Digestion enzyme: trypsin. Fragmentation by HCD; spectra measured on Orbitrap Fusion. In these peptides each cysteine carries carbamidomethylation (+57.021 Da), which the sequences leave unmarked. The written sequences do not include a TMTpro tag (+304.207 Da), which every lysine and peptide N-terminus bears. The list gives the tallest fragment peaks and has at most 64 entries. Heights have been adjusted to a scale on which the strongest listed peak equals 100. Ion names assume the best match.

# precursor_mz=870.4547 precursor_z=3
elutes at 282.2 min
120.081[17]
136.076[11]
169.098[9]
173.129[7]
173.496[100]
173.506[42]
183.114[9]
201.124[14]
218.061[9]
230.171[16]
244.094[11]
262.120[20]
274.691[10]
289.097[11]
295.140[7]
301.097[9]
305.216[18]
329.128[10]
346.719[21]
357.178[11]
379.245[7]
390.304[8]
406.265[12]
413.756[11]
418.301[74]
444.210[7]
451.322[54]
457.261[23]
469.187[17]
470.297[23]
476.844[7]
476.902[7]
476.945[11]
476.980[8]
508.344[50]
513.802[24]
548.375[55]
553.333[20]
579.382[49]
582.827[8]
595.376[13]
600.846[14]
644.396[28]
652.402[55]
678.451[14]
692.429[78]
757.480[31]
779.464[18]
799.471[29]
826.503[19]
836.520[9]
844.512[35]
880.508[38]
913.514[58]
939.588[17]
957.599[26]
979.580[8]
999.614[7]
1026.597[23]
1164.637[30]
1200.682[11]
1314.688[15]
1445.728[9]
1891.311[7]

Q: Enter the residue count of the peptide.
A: Residue count: 19.

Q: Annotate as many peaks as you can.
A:
451.322: y1
508.344: y2
579.382: y3
678.451: y4
836.520: y6
1164.637: y9
582.827: y9++
406.265: b1
553.333: b2
652.402: b3
799.471: b4
913.514: b5
1026.597: b6
1314.688: b9
1445.728: b10
289.097: int CGA
329.128: int PAC
120.081: immonium F
305.216: whole tag

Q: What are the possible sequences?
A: TFVFNICGAMPACGTVAGK
Reliability: 99%